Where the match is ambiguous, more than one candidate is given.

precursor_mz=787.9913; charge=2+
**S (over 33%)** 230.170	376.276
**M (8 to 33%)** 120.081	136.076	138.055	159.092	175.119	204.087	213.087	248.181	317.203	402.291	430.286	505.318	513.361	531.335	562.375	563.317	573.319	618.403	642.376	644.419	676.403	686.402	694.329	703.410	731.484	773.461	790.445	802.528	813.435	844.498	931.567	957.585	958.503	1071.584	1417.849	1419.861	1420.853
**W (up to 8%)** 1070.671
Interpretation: [TMT6plex]-SLTLEALLEK[TMT6plex] (99%)
Modified residues: a TMT 6/10/11-plex tag on the N-terminus and a TMT 6/10/11-plex tag on K10 | Elemental formula: C66[13C]8H129N13[15N]2O21 | Error: -1.0 ppm | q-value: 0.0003 | From protein: tRNA (32-2'-O)-methyltransferase regulator THADA (THADA, Q6YHU6) | Location: 1558-1567 | Species: Homo sapiens | Residues whose order the peaks leave open: none
Ion assignments: 376.276 [y1]; 505.318 [y2]; 618.403 [y3]; 731.484 [y4]; 802.528 [y5]; 931.567 [y6]; 317.203 [b1]; 430.286 [b2]; 531.335 [b3]; 644.419 [b4]; 773.461 [b5]; 844.498 [b6]; 957.585 [b7]; 1070.671 [b8]; 402.291 [a2]; 230.170 [intact tag]

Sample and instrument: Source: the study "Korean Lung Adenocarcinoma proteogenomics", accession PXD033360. Biological source: Homo sapiens. Digestion: trypsin. The spectra come from Q Exactive, and fragmentation was by HCD.